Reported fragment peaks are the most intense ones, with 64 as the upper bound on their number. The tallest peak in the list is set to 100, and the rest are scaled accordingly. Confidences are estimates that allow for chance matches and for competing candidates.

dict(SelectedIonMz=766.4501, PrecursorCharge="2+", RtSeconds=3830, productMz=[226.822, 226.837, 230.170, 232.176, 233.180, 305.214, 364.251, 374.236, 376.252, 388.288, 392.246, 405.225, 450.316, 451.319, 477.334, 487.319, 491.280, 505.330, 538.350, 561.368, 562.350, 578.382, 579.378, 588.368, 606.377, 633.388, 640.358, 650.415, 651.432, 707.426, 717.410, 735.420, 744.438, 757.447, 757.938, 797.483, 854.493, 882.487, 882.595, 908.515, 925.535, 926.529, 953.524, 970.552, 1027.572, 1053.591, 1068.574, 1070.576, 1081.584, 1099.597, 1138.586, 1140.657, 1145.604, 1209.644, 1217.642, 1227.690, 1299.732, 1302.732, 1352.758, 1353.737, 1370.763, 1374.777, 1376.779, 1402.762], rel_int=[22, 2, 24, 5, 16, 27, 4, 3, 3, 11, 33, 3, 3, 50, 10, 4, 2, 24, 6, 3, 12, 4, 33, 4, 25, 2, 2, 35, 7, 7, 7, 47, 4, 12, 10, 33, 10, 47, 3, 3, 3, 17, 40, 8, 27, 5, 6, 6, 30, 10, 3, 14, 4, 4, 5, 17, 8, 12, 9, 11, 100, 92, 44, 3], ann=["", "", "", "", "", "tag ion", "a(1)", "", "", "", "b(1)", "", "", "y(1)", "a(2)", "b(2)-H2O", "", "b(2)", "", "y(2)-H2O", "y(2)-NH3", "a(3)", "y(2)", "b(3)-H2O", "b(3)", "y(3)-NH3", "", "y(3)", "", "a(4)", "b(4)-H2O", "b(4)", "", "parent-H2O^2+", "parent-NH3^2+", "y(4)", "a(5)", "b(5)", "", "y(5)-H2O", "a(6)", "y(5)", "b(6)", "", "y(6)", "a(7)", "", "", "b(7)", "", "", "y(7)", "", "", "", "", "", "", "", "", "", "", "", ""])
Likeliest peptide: [TMTpro]-SLTEFAQK[TMTpro] - 99%
PTMs: a TMTpro tag on the N-terminus and a TMTpro tag on K8; Chemical formula: C57[13C]14H116N12[15N]4O20; Theoretical neutral mass: 1530.8903 Da; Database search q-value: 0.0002; Observed mass: 1530.886 Da; Order not shown by the fragments: none

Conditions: Sample source (organism): Bdellovibrio bacteriovorus HD100. The sample: strain: HD100 and K-12 MG1655; material: cell pellet; genotype: wild type; medium: Ca/HEPES buffer. Proteolysis was carried out with trypsin. Instrument | Orbitrap Fusion Lumos.